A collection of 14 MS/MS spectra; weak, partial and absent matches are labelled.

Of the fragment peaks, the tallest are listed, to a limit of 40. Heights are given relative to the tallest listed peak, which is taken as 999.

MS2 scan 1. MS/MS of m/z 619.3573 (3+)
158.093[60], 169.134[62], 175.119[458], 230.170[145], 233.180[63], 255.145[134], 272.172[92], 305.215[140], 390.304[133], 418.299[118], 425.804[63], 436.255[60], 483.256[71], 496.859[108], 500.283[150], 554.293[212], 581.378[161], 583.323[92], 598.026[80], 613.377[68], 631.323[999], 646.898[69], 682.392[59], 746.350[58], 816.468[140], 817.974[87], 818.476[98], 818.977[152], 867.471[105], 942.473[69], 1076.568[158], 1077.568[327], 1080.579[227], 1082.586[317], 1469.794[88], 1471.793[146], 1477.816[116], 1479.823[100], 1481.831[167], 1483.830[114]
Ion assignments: y1-NH3 = 158.093; y1 = 175.119; intact tag = 305.215; a1 = 390.304; b1 = 418.299; b2(2+) = 425.804; y4-NH3 = 483.256; y4 = 500.283; prec-CH4SO(3+) = 598.026; b5(2+) = 613.377; y5 = 631.323; y6 = 746.350; y8-CH4SO = 942.473
Best hit: [TMTpro]-IK[TMTpro]M[Oxidation]IDMPVER
Conf.: 0.99
Modifications: a TMTpro tag on the N-terminus, a TMTpro tag on K2 and oxidation on M3; Bonds covered: 6 of 9; Protein match: RNA-binding protein with serine-rich domain 1 (RNPS1, Q15287); Observed mass: 1855.050 Da

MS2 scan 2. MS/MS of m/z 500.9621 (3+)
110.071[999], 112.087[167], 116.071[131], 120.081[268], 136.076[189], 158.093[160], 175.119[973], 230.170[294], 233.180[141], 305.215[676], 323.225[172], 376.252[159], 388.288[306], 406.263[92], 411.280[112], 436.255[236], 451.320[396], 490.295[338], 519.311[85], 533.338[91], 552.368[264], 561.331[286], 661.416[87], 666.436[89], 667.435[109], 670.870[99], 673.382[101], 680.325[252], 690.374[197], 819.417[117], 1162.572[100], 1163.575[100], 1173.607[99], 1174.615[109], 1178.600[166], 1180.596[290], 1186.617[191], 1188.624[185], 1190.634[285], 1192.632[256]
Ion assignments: imm. R-NH3 = 112.087; y1-NH3 = 158.093; y1 = 175.119; intact tag = 305.215; y4(2+) = 411.280; b1 = 436.255; b3 = 680.325
Best hit: [TMTpro]-MEDTLK[TMTpro]R
Conf.: 0.90
Modifications: a TMTpro tag on the N-terminus and a TMTpro tag on K6; Bonds covered: 3 of 6; Protein match: Glycine--tRNA ligase (GARS1, P41250); Observed mass: 1499.864 Da

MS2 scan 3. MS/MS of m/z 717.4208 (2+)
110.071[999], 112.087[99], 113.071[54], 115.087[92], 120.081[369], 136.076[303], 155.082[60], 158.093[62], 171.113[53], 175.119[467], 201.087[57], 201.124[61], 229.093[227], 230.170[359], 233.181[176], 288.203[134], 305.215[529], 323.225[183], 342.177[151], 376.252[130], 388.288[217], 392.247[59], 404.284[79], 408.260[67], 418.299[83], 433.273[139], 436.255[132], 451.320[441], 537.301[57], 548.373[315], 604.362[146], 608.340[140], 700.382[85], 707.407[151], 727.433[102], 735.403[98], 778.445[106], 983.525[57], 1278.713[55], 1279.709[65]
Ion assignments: imm. F = 120.081; intact tag = 305.215; a1 = 408.260; b1 = 436.255; y1 = 451.320; b2 = 537.301; b3 = 608.340; b4 = 707.407; y3 = 727.433; b6 = 983.525
Best hit: [TMTpro]-MTAVFEK[TMTpro]
Conf.: 0.99
Modifications: a TMTpro tag on the N-terminus and a TMTpro tag on K7; Bonds covered: 5 of 6; Protein match: Protein phosphatase 1 regulatory subunit 21 (PPP1R21, Q6ZMI0); Observed mass: 1432.827 Da

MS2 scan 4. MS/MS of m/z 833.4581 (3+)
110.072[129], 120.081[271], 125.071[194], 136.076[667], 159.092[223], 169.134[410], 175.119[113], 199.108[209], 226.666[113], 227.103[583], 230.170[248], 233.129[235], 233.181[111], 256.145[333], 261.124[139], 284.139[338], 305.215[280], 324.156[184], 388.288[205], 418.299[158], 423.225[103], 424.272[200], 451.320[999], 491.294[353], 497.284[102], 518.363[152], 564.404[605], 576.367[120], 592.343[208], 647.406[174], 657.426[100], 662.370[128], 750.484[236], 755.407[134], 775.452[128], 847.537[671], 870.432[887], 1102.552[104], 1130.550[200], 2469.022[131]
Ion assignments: imm. Y = 136.076; imm. W = 159.092; internal-PE-CO = 199.108; internal-PE = 227.103; internal-PY-CO = 233.129; internal-PW-CO = 256.145; internal-PY = 261.124; internal-PW = 284.139; intact tag = 305.215; internal-PEP = 324.156; internal-VPEP = 423.225; y4(2+) = 424.272; y1 = 451.320; b1 = 491.294; y2 = 564.404; b2 = 592.343; y3 = 750.484; b3 = 755.407; y4 = 847.537; b4 = 870.432; a6 = 1102.552; b6 = 1130.550
Best hit: [TMTpro]-WTYDPYVPEPVPWLK[TMTpro]
Conf.: 0.99
Modifications: a TMTpro tag on the N-terminus and a TMTpro tag on K15; Bonds covered: 9 of 14; Protein match: Pre-rRNA-processing protein TSR1 homolog (TSR1, Q2NL82); Observed mass: 2497.352 Da

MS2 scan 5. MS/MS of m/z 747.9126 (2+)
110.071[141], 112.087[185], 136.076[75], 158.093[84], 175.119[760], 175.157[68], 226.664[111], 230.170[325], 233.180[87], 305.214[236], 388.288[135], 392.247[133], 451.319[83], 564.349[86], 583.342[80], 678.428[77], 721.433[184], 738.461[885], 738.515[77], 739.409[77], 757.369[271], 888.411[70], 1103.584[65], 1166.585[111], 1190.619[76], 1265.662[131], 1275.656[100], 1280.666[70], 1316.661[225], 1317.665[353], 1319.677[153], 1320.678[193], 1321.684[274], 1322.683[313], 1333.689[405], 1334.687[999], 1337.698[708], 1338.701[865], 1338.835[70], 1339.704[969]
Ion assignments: imm. R-NH3 = 112.087; imm. Y = 136.076; y1-NH3 = 158.093; y1 = 175.119; intact tag = 305.214; b1 = 392.247; y3-NH3 = 721.433; y3 = 738.461; prec-NH3(2+) = 739.409; b4 = 757.369; b5 = 888.411; y6 = 1103.584
Best hit: [TMTpro]-SYSDMK[TMTpro]R
Conf.: 0.95
Modifications: a TMTpro tag on the N-terminus and a TMTpro tag on K6; Bonds covered: 4 of 6; Observed mass: 1493.811 Da

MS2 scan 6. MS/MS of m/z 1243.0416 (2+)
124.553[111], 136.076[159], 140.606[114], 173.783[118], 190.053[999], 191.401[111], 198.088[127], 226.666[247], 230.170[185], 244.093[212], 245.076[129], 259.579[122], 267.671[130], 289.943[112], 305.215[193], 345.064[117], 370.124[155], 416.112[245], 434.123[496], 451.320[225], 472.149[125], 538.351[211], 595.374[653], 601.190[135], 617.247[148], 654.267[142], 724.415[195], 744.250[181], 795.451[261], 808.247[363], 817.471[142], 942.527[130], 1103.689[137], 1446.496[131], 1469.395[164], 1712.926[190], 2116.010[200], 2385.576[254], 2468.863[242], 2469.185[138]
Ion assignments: imm. Y = 136.076; b1 = 190.053; internal-NE = 244.093; internal-ED = 245.076; intact tag = 305.215; b3-CH4SO = 370.124; b3-H2O = 416.112; b3 = 434.123; y1 = 451.320; y2 = 538.351; y3 = 595.374; y4 = 724.415; b6-CH4SO = 744.250; y5 = 795.451; b6 = 808.247; y6 = 942.527
Best hit: [Acetyl]-M[Oxidation]EDMNEYSNIEEFAEGSK[TMTpro]
Conf.: 0.99
Modifications: acetylation on the N-terminus, oxidation on M1 and a TMTpro tag on K18; Bonds covered: 9 of 17; Protein match: Heterogeneous nuclear ribonucleoprotein D-like (HNRNPDL, O14979); Observed mass: 2484.069 Da

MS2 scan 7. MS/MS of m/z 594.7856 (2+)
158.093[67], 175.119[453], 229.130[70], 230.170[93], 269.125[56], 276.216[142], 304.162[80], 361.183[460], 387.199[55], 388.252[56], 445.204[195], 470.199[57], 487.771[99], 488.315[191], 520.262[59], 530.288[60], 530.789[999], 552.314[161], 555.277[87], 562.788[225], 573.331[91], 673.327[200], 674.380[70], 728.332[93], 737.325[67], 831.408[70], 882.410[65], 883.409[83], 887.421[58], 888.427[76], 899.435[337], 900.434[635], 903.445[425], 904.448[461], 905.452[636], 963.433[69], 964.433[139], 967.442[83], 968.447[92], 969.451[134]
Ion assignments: y1-NH3 = 158.093; y1 = 175.119; y2 = 304.162; y3-CH4SO = 387.199; prec-CH4SO(2+) = 562.788; b3-CH4SO = 573.331; y6-CH4SO = 673.327; b4-CH4SO = 674.380; y6 = 737.325
Best hit: [TMTpro]-M[Oxidation]GQTM[Oxidation]ER
Conf.: 0.90
Modifications: a TMTpro tag on the N-terminus, oxidation on M1 and oxidation on M5; Bonds covered: 3 of 6; Protein match: Heterogeneous nuclear ribonucleoprotein M (HNRNPM, P52272); Observed mass: 1187.557 Da

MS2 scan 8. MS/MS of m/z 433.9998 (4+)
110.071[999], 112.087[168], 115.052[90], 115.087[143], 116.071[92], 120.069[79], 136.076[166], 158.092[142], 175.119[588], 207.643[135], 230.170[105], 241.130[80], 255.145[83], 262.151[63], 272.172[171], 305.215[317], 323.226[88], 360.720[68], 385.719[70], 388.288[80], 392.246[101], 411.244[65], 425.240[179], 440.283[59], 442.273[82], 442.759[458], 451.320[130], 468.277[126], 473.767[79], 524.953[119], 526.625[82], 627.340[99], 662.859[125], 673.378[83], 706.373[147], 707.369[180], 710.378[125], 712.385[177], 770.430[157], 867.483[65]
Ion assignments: imm. R-NH3 = 112.087; imm. Y = 136.076; y1-NH3 = 158.092; y1 = 175.119; y2-NH3 = 255.145; y2 = 272.172; intact tag = 305.215; b4(2+) = 360.720; y6-NH3(2+) = 385.719; b1 = 392.246; b5(2+) = 425.240; y7(2+) = 442.759; b6(2+) = 473.767; y10-NH3(2+) = 627.340; y11-NH3(2+) = 662.859; y5-NH3 = 673.378; y6-NH3 = 770.430; y7-NH3 = 867.483
Best hit: [TMTpro]-SATREPPYRVPR
Conf.: 0.99
Modifications: a TMTpro tag on the N-terminus; Bonds covered: 6 of 11; Protein match: Matrin-3 (MATR3, P43243); Observed mass: 1731.970 Da

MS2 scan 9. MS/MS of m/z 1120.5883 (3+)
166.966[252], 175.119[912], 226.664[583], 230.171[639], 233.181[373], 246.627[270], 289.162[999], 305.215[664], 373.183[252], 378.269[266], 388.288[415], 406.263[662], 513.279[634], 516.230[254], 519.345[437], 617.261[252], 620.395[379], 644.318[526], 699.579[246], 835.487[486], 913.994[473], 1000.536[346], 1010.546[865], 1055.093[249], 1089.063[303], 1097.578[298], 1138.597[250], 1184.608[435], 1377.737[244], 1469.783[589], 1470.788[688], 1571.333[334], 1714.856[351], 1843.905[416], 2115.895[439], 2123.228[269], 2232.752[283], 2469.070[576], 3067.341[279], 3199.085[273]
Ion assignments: y1 = 175.119; intact tag = 305.215; a1 = 378.269; b1 = 406.263; b2 = 519.345; b3 = 620.395; y6-CH4SO = 644.318; b5 = 835.487; b10(2+) = 913.994; y10-CH4SO = 1010.546; y11-CH4SO = 1097.578; y12-CH4SO = 1184.608; y15-CH4SO = 1469.783; y15-CH4SO 13C = 1470.788
Best hit: [TMTpro]-TITSQWK[TMTpro]EEDATLSSPAVVM[Oxidation]PTMGR
Conf.: 0.70
Lower-ranked matches: [TMTpro]-TITSQWK[TMTpro]EEDATLSSPAVVMPTM[Oxidation]GR - 0.20
Protein match: Methylmalonate-semialdehyde/malonate-semialdehyde dehydrogenase [acylating], mitochondrial (ALDH6A1, Q02252); Observed mass: 3358.743 Da

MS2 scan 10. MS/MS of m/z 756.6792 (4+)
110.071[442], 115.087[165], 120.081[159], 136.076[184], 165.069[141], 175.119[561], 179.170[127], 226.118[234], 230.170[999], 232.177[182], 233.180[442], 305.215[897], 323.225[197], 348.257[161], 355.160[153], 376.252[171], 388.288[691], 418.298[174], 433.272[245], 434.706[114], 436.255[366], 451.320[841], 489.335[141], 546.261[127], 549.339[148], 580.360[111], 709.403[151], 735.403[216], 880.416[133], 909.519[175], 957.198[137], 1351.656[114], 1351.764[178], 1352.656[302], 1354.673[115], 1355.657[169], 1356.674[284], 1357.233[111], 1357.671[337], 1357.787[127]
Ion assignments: intact tag = 305.215; b1 = 433.272; y1 = 451.320; y2 = 580.360; y3 = 709.403; y5 = 909.519; b6 = 1351.764
Best hit: [TMTpro]-QK[TMTpro]LEEDAEMK[TMTpro]SLEEK[TMTpro]
Conf.: 0.90
Modifications: a TMTpro tag on the N-terminus, a TMTpro tag on K2, a TMTpro tag on K10 and a TMTpro tag on K15; Bonds covered: 6 of 14; Protein match: Lupus La protein (SSB, P05455); Observed mass: 3022.688 Da

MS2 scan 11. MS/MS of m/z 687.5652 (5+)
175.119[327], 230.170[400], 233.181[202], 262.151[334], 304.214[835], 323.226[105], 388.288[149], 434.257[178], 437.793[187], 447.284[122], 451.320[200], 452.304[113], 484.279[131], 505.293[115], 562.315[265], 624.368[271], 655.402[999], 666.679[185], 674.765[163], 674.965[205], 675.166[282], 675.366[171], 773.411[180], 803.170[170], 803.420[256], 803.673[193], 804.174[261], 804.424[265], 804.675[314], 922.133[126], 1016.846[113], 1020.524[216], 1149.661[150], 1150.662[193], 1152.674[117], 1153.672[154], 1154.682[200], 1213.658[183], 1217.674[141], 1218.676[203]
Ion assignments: y1 = 175.119; y2(2+) = 304.214; b1 = 434.257; b2 = 505.293; b3 = 562.315; prec-CH4SO(5+) = 674.765; prec-CH4SO(5+) 13C = 674.965; prec-CH4SO(5+) 13C2 = 675.166; prec-CH4SO(5+) 13C3 = 675.366; b5 = 773.411
Best hit: [TMTpro]-EAGPNPSRPTSWK[TMTpro]SEGSM[Oxidation]STDK[TMTpro]R
Conf.: 0.90
Modifications: a TMTpro tag on the N-terminus, a TMTpro tag on K13, oxidation on M18 and a TMTpro tag on K22; Bonds covered: 6 of 22; Protein match: SAFB-like transcription modulator (SLTM, Q9NWH9); Observed mass: 3432.790 Da

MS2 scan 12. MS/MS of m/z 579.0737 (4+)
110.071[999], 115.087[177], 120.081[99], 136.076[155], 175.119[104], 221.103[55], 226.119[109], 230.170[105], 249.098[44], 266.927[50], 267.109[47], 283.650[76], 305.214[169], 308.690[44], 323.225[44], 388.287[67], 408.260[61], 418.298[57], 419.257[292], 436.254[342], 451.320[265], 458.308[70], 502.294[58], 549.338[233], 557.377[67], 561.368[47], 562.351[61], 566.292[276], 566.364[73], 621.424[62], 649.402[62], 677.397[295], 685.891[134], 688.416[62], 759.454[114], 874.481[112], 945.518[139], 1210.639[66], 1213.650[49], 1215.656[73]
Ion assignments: imm. H = 110.071; imm. F = 120.081; imm. Y = 136.076; internal-HE-H2O = 249.098; internal-HE = 267.109; intact tag = 305.214; a1 = 408.260; b1 = 436.254; y1 = 451.320; b2 = 549.338; y3 = 621.424; a3 = 649.402; b3 = 677.397; y9(2+) = 685.891
Best hit: [TMTpro]-MLQHEPDRAFYGLK[TMTpro]
Conf.: 0.90
Modifications: a TMTpro tag on the N-terminus and a TMTpro tag on K14; Bonds covered: 6 of 13; Protein match: Protein pelota homolog (PELO, Q9BRX2); Observed mass: 2312.266 Da

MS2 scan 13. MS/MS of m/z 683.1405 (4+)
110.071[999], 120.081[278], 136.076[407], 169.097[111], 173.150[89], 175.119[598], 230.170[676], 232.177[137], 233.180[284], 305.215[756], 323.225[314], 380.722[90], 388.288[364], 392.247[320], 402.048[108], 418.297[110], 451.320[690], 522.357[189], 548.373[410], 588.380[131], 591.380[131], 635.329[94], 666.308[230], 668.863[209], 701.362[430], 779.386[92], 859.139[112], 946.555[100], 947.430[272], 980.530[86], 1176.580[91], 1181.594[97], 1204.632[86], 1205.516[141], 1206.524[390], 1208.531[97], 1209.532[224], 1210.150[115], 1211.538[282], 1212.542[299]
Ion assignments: imm. F = 120.081; intact tag = 305.215; b1 = 392.247; y1 = 451.320; y2 = 522.357; b5(2+) = 591.380; y9(2+) = 668.863
Best hit: [TMTpro]-SPFLK[TMTpro]PDERAPTEMAK[TMTpro]
Conf.: 0.90
Modifications: a TMTpro tag on the N-terminus, a TMTpro tag on K5 and a TMTpro tag on K16; Bonds covered: 5 of 15; Protein match: Splicing factor, arginine/serine-rich 19 (SCAF1, Q9H7N4); Observed mass: 2728.533 Da

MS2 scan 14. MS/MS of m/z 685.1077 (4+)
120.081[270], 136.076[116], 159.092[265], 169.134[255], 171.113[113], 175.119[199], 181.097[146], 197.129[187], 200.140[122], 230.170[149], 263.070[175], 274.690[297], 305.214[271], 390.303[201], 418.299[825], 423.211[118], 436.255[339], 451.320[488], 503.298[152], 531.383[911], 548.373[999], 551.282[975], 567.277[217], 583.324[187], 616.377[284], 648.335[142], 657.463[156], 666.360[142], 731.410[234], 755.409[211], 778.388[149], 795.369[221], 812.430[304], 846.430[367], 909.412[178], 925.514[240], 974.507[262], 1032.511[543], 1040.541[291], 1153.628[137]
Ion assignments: imm. F = 120.081; y2(2+) = 274.690; intact tag = 305.214; b1 = 436.255; y1 = 451.320; y2 = 548.373; b2 = 583.324; b3-H2O = 666.360; b4 = 755.409; b5 = 812.430; b6 = 925.514; b7 = 1040.541; b8 = 1153.628
Best hit: [TMTpro]-MFTAGIDLM[Oxidation]DM[Oxidation]ASDILQPK[TMTpro]
Conf.: 0.99
Modifications: a TMTpro tag on the N-terminus, oxidation on M9, oxidation on M11 and a TMTpro tag on K19; Bonds covered: 9 of 18; Protein match: Delta(3,5)-Delta(2,4)-dienoyl-CoA isomerase, mitochondrial (ECH1, Q13011); Observed mass: 2736.402 Da

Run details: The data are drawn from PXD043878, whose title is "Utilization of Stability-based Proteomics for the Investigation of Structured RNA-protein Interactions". Species sampled: Homo sapiens. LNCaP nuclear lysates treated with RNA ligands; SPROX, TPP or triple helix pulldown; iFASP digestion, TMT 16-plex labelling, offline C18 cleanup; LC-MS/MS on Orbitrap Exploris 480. Sample details: strain: LNCaP; material: nuclear lysate. Cleaved with trypsin. Note that the data were acquired on Orbitrap Exploris 480 with HCD fragmentation.